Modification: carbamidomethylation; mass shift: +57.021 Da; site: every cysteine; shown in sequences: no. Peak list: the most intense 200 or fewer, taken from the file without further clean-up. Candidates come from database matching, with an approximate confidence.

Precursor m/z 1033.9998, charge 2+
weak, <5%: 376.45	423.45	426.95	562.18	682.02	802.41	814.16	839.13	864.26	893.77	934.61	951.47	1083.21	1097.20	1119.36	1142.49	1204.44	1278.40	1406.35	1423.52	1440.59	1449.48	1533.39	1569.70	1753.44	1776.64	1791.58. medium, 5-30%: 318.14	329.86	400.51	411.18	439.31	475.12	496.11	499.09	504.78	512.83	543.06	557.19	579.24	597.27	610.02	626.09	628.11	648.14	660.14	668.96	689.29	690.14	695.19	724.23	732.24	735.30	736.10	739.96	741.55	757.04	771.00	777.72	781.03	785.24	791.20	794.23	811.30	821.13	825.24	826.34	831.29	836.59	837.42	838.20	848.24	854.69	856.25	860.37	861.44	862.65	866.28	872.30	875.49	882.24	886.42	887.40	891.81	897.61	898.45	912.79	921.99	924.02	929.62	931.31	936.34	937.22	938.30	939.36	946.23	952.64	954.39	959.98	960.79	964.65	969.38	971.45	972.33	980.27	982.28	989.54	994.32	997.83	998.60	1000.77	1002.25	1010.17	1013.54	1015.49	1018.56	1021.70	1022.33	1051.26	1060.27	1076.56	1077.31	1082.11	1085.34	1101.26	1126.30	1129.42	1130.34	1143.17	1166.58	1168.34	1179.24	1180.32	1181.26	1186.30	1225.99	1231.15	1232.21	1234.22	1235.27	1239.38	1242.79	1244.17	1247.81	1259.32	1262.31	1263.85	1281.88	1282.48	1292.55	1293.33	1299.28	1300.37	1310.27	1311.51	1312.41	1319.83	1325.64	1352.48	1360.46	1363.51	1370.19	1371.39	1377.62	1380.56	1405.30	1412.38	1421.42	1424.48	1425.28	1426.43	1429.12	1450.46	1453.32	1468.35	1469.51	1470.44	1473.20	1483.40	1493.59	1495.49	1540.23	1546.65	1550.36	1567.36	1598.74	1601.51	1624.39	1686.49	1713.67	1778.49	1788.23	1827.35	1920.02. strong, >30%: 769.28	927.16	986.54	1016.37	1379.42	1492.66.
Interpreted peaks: y6 at 724.23 | y7 at 825.24 | y8 at 938.30 | y9 at 1051.26 | y12 at 1423.52 | b7 at 757.04 | b9 at 1016.37 | b10 at 1129.42 | b16 at 1791.58 | y5-H2O at 543.06 | y11-H2O at 1292.55 | b4-NH3 at 426.95 | b6-H2O at 626.09 | b12-H2O at 1325.64 | b10 M+1 at 1130.34
Top hit: AQDEEALMQIITYDAVEK
Reliability: 0.90
Monoisotopic mass: 2065.9878 Da; Mass error: -1.3 ppm; Share of listed intensity explained: 10%; Bonds covered: 7 of 17; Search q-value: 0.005; Protein match: chorismate mutase (KP509_21G045300, A0A8T2SBE9); Position in protein: 251-268

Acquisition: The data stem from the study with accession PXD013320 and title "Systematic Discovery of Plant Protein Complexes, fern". This one is from Ceratopteris richardii. Sample conditions: run type: fraction series; material: frond extract; extract: native extract, size exclusion chromatography. The peptides result from digestion with trypsin. Note that the instrument was Orbitrap Fusion. Low-resolution MS/MS; allow 0.5 m/z on fragment masses.